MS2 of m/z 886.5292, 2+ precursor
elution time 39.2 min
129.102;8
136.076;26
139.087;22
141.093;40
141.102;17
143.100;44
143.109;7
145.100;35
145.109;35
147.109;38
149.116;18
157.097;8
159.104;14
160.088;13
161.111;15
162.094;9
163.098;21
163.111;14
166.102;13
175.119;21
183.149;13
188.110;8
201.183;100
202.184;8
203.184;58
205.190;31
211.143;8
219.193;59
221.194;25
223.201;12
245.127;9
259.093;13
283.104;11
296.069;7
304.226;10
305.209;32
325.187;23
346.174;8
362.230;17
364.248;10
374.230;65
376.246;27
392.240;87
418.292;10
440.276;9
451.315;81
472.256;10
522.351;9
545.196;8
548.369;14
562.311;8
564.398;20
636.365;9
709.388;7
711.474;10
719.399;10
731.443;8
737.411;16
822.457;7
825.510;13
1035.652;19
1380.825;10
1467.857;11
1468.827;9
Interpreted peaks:
| m/z | ion |
|---|---|
| 325.187 | int PIN |
| 346.174 | int PFT |
| 364.248 | a1 |
| 392.240 | b1 |
| 451.315 | y1 |
| 472.256 | int PINF |
| 564.398 | y2 |
| 636.365 | b3 |
| 711.474 | y3 |
| 719.399 | b4-H2O |
| 737.411 | b4 |
| 825.510 | y4 |
| 1035.652 | y6 |
| 1380.825 | y9 |
Sequence: [iTRAQ8plex]-SPFTPINFLK[iTRAQ8plex] (firm, 99%)
Modifications: an iTRAQ 8-plex tag on the N-terminus and an iTRAQ 8-plex tag on K10 | Chemical formula: C71[13C]14H134N18[15N]2O20 | Error: -3.1 ppm | Cleavages seen: 7 of 9 | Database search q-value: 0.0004 | Observed mass: 1771.044 Da

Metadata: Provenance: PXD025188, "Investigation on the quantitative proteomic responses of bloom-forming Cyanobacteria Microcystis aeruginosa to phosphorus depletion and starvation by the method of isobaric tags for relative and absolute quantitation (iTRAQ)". This one is from Microcystis aeruginosa. Cells ground in liquid nitrogen, TCA/acetone precipitation, SDT lysis, FASP trypsin digestion, 8-plex iTRAQ labelling, pooled, SCX fractionation into 15 fractions, C18 nanoLC-MS/MS (60 min) on Q Exactive, positive mode, top-10 HCD. The sample: strain: FACHB-905; material: cells; medium: BG-11 with varied phosphorus; time: 7 days; mixed conditions: phosphorus 5.4 mg/L (2 replicates), 0.054 mg/L (3 replicates), 0 mg/L (3 replicates); fraction: SCX fraction 5. The proteins underwent trypsin digestion. Tandem mass spectra were obtained on Q Exactive HF by means of HCD fragmentation.